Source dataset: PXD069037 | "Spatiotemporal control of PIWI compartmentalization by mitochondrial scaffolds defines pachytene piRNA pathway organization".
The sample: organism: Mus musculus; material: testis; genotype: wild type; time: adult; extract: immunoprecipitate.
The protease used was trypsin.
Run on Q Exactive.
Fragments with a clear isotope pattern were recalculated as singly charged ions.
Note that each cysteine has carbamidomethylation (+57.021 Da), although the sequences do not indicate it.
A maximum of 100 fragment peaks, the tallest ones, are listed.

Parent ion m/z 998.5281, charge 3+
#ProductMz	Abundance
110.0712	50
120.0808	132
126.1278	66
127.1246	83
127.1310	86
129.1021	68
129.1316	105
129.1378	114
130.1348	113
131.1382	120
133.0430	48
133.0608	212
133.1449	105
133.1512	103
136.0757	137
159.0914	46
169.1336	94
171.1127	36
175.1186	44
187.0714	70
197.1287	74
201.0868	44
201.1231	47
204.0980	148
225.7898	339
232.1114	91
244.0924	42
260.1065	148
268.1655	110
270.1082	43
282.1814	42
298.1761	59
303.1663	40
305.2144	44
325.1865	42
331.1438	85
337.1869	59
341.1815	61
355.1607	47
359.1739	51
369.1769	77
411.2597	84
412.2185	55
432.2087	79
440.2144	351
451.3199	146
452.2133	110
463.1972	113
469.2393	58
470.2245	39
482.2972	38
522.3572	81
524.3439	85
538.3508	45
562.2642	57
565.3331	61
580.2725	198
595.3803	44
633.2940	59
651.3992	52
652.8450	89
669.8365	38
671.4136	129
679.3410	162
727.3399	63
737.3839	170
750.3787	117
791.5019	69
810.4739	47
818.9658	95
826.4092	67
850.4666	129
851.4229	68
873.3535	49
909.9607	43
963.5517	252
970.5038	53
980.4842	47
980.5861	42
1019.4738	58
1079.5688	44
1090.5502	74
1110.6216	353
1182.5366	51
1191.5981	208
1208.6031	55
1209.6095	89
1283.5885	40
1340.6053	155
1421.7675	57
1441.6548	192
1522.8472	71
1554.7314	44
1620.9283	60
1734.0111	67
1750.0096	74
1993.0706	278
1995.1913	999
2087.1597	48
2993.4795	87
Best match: GDPVAPTVLIFPPAADQVATGTVTIVCVAN (prob. 90%)
Modified residues: only the fixed ones
Precursor mass error: +1.5 ppm
Intensity explained: 34%
Backbone bonds with an ion: 12 of 29
Specificity: one end was not made by the enzyme
Residues whose order the peaks leave open: G1-P3, P6-V8, P12-I25
Labelled peaks: y1 = 133.0608; y2 = 204.0980; y3 = 303.1663; y4 = 463.1972; y5 = 562.2642; b3 = 270.1082; b4 = 369.1769; b5 = 440.2144; b8 = 737.3839; b9 = 850.4666; b10 = 963.5517; b11 = 1110.6216; y2-NH3 = 187.0714; a4 = 341.1815; a5 = 412.2185; int. PVA = 268.1655; int. PTV = 298.1761; int. CVA = 331.1438; int. PPAA = 337.1869; int. PAAD = 355.1607; int. VCV = 359.1739; int. PTVL = 411.2597; int. PPAAD = 452.2133; int. PTVLI = 524.3439; int. PVAPTV = 565.3331; int. PPAADQ = 580.2725; int. PTVLIF = 671.4136; imm. F = 120.0808; imm. C(cam) = 133.0430